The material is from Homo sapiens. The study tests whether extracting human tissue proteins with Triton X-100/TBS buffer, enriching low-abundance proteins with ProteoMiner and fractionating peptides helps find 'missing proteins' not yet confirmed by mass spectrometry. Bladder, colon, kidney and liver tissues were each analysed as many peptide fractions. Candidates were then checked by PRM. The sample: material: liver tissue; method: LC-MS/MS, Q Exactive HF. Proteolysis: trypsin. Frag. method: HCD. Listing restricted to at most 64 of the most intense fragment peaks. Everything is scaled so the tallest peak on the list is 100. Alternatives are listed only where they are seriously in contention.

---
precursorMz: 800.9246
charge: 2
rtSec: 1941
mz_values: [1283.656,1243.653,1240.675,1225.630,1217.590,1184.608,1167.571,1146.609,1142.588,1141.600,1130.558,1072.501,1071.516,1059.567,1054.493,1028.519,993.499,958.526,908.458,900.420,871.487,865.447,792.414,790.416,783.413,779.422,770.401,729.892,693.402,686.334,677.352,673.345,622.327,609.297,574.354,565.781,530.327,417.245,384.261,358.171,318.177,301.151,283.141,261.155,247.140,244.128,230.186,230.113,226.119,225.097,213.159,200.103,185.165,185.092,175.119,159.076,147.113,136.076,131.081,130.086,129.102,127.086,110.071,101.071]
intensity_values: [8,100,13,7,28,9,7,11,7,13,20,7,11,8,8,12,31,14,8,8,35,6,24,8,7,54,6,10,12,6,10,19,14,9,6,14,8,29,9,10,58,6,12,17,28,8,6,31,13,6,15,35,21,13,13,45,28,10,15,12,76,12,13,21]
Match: (+43.01)-VLKSHGQDYLVGNK, probability 0.99
Modifications: carbamylation on the N-terminus
Molecular formula: C70H113N21O22
Precursor mass error: -1.4 ppm
Cleavages seen: 11 of 13
Measured neutral mass: 1599.835 Da
Order not shown by the fragments: G6-D8
Peaks accounted for: 147.113 = y1 | 261.155 = y2 | 318.177 = y3 | 417.245 = y4 | 530.327 = y5 | 693.402 = y6 | 993.499 = y9 | 1130.558 = y10 | 565.781 = y10(2+) | 1217.590 = y11 | 609.297 = y11(2+) | 673.345 = y12(2+) | 729.892 = y13(2+) | 384.261 = b3 | 908.458 = b8 | 1071.516 = b9 | 1184.608 = b10 | 1283.656 = b11 | 129.102 = y1-H2O | 130.086 = y1-NH3 | 244.128 = y2-NH3 | 301.151 = y3-NH3 | 790.416 = y7-H2O | 1054.493 = b9-NH3 | 1167.571 = b10-NH3 | 792.414 = parent-NH3(2+) | 101.071 = Q immonium | 110.071 = H immonium | 136.076 = Y immonium